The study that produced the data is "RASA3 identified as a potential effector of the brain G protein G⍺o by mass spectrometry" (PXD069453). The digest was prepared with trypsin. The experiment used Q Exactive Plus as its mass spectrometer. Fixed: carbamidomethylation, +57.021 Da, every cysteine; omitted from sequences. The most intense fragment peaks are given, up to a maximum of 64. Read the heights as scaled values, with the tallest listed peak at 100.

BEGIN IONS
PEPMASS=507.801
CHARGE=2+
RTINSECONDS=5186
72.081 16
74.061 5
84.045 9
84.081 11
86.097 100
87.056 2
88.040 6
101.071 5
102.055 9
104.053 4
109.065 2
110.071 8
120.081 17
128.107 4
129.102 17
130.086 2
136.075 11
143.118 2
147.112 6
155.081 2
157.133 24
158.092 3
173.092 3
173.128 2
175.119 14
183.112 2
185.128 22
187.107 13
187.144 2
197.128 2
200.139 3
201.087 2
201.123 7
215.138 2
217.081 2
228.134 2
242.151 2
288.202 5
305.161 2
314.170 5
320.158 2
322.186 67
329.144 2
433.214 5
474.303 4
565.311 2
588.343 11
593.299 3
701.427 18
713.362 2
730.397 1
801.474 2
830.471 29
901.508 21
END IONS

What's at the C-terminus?
Residue: arginine (R).

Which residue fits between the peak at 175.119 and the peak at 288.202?
The spacing of 113.083 matches leucine or isoleucine (L/I), whose residue mass is 113.084.

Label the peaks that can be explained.
- 72.081: imm V
- 84.045: imm E-18
- 86.097: imm L/I
- 87.056: imm N
- 102.055: imm E
- 157.133: a2
- 158.092: y1-17
- 173.092: internal AE-28
- 175.119: y1
- 185.128: b2
- 187.107: internal SV
- 200.139: internal LN-28
- 201.087: internal AE
- 228.134: internal LN
- 288.202: y2
- 314.170: b3
- 474.303: y4
- 588.343: y5
- 701.427: y6
- 830.471: y7
- 901.508: y8

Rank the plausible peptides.
1. IAELNSVIR - confident

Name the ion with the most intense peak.
Ion imm L/I is the peak at m/z 86.097: the immonium ion of leucine or isoleucine.

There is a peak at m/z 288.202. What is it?
Ion: y2. m/z: 288.202. Corresponds to the last 2 residues (IR), charge 1+.

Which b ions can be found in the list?
b2 and b3.